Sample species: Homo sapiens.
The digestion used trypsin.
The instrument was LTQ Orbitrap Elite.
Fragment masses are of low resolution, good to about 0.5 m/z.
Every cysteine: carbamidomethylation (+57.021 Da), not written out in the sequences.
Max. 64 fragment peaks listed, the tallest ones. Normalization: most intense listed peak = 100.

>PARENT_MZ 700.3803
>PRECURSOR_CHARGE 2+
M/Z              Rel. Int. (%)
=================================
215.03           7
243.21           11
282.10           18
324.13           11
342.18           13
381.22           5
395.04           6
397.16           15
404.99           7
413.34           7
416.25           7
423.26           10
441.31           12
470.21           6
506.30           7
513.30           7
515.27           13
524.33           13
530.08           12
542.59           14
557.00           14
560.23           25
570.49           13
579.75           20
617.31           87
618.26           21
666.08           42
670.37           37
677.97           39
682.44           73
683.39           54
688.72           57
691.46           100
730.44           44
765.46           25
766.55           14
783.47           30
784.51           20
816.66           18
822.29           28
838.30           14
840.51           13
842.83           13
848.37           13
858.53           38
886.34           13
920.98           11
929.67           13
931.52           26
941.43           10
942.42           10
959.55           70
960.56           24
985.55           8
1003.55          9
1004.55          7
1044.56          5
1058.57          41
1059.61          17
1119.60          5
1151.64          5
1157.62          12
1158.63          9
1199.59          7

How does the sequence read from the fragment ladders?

The precursor is at m/z 700.3803, its charge is 2+, and its neutral mass is 1398.746 Da.

y series read C-terminus first; origin at water plus a proton (19.018):
y(n) 282.10: +263.08 = unidentified residues
y(n) 397.16: +115.06 = D
y(n) 560.23: +163.07 = Y
y(n) 617.31: +57.08 = G
y(n) 730.44: +113.13 = L/I
y(n) 858.53: +128.09 = K/Q
y(n) 959.55: +101.02 = T
y(n) 1058.57: +99.02 = V
y(n) 1157.62: +99.05 = V
MH+ exceeds the last y ion by 242.13, corresponding to perhaps E + L/I, or K/Q + N (order unknown)

b series from the N-terminal end, starting value H+ (1.007):
b2 243.21: +242.20 = perhaps E + L/I, or K/Q + N (order unknown)
b3 342.18: +98.97 = V
b4 441.31: +99.13 = V
b6 670.37: +229.06 = perhaps D + N, or K/Q + T (order unknown)
b7 783.47: +113.10 = L/I
b8 840.51: +57.04 = G
b9 1003.55: +163.04 = Y
Subtracting water and the last b ion from MH+: 378.19 = unidentified residues

From these steps alone: [242.20 Da]VVT(K/Q)LGYD[263.08 Da]. Mass does not tell L from I, so L stands for either.

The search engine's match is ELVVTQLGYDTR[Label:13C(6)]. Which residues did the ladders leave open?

EL accounts for the 242.20 gap (calc. 242.127).
TR[Label:13C(6)] accounts for the 263.08 gap (calc. 263.169).
Whole peptide: calculated 1398.745 Da, measured 1398.746.

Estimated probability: 0.99
What each peak is: 215.03: a2; 243.21: b2; 282.10: y2; 324.13: b3-H2O; 342.18: b3; 397.16: y3; 413.34: a4; 423.26: b4-H2O; 441.31: b4; 524.33: b5-H2O; 530.08: y9++; 560.23: y4; 570.49: y10-H2O++; 617.31: y5; 618.26: y5 13C; 670.37: b6; 691.46: prec-H2O++; 730.44: y6; 765.46: b7-H2O; 766.55: b7-H2O 13C; 783.47: b7; 784.51: b7 13C; 840.51: b8; 858.53: y7; 959.55: y8; 960.56: y8 13C; 985.55: b9-H2O; 1003.55: b9; 1004.55: b9 13C; 1058.57: y9; 1059.61: y9 13C; 1157.62: y10; 1158.63: y10 13C